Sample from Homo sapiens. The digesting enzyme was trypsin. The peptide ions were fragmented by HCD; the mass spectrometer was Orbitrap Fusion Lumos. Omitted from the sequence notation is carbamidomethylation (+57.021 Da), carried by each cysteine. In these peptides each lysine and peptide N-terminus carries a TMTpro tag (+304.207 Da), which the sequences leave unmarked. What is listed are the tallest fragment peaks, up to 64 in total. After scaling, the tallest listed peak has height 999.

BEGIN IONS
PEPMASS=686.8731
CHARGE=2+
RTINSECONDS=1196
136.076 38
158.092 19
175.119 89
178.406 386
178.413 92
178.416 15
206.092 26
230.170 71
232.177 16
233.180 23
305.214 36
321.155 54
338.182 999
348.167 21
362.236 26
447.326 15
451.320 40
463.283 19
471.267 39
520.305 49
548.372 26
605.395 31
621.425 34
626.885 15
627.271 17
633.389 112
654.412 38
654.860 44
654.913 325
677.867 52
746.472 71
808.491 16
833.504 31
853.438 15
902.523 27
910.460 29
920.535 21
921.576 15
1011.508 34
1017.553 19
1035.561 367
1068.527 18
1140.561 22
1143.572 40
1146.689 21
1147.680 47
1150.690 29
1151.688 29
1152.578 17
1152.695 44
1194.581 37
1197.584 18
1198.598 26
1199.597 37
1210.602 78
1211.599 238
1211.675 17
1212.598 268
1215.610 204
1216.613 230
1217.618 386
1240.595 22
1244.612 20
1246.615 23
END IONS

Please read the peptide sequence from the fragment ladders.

With a charge of 2+, the precursor at m/z 686.8731 amounts to 1371.732 Da as a neutral molecule.

The y series is read from the C-terminus and starts from water plus a proton (19.018):
y1 175.119: +156.101 = R
y2 338.182: +163.063 = Y
y(n) 627.271: +289.089 = a gap consistent with C(+57.02) + E
y(n) 853.438: +226.167 = maybe L/I + L/I
y(n) 910.460: +57.022 = G
y(n) 1011.508: +101.048 = T
Spacing between the final y ion and MH+: 361.23 = G with the terminal +304.21

b ladder from the N-terminus, baseline proton = 1.007:
b1 362.236: +361.229 = G with the terminal +304.21
b2 463.283: +101.047 = T
b3 520.305: +57.022 = G
b4 633.389: +113.084 = L/I
b5 746.472: +113.083 = L/I
b6 833.504: +87.032 = S
b7 920.535: +87.031 = S
b8 1035.561: +115.026 = D
Step from the final b ion to the whole peptide (MH+ - H2O): 319.17 = a gap consistent with R + Y

The peptide in the match is GTGLLSSDYR, at 1371.732 Da by calculation. Caveat: nothing in these steps tells L from I.

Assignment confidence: confident, 99%
Identified fragments: 136.076 -> immonium Y; 158.092 -> y1-NH3; 175.119 -> y1; 305.214 -> tag ion; 321.155 -> y2-NH3; 338.182 -> y2; 362.236 -> b1; 463.283 -> b2; 520.305 -> b3; 605.395 -> a4; 627.271 -> y5; 633.389 -> b4; 677.867 -> parent-H2O++; 746.472 -> b5; 833.504 -> b6; 853.438 -> y7; 902.523 -> b7-H2O; 910.460 -> y8; 920.535 -> b7; 1011.508 -> y9; 1017.553 -> b8-H2O; 1035.561 -> b8